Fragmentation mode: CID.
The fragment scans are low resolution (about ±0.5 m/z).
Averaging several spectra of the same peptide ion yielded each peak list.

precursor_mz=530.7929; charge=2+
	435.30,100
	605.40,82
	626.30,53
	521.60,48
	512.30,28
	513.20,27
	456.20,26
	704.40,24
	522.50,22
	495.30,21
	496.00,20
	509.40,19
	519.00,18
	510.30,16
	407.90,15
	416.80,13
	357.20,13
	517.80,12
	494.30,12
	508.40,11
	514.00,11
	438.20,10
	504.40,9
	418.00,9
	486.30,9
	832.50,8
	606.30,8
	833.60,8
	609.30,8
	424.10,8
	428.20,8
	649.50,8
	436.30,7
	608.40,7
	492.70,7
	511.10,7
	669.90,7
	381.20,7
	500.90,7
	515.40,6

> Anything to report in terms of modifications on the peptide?
Nope.

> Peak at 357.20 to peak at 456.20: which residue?
Peak-to-peak difference 99.00; matches valine (V), residue mass 99.07.

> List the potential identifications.
IDQVAVPYR (99%)

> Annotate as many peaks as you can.
357.20 b3
416.80 y7 2+
428.20 a4
435.30 y3
436.30 y3 isotope
438.20 b4-H2O
456.20 b4
509.40 b5-H2O
521.60 parent-H2O 2+
605.40 y5
606.30 y5 isotope
608.40 b6-H2O
609.30 b6-NH3
626.30 b6
704.40 y6
832.50 y7

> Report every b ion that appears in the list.
b3, b4 and b6.

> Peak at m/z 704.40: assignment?
Peak at m/z 704.40, assigned y6: the last 6 residues (VAVPYR), charge 1+.